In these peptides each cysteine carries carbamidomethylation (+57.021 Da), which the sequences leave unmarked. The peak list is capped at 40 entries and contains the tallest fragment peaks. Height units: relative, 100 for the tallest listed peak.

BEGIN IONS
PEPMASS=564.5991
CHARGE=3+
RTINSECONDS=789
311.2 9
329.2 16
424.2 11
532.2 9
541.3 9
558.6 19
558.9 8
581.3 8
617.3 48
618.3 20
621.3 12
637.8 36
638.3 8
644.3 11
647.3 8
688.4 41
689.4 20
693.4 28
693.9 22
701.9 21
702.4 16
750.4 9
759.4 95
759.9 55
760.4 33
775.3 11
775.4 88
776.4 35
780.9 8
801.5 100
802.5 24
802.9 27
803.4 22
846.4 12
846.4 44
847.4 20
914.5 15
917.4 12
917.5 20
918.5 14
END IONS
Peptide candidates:
  SSDQNDKAASAAREEL: 99%
Mods: none | Theoretical neutral mass: 1690.7758 Da | Error: -0.2 ppm | Explained intensity: 54% | Cleavages seen: 11 of 15 | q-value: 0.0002 | Observed mass: 1690.775 Da | Residues whose order the peaks leave open: K7-A8, A12-E15
Fragment assignments:
b5	532.2
prec-H2O^3	558.6
y5	617.3
y5 isotope	618.3
y12^2	637.8
b6	647.3
y6	688.4
y6 isotope	689.4
y13^2	701.9
y14^2	759.4
y7	775.4
y7 isotope	776.4
b15^2	780.9
y15^2	802.9
y8	846.4
y8 isotope	847.4
b9 or y9	917.4

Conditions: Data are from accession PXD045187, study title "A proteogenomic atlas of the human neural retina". Sample source (organism): Homo sapiens. Retina homogenised, reduced/alkylated, in-solution digestion with trypsin, chymotrypsin or LysC+AspN; Evosep One C18 (30 samples/day), timsTOF Pro 2, positive mode dda-PASEF. Sample details: material: neural retina; clinical group: healthy (no visual impairment). Digestion: chymotrypsin. Mass spectrometer used: timsTOF Pro 2. Low-resolution MS/MS; allow 0.5 m/z on fragment masses.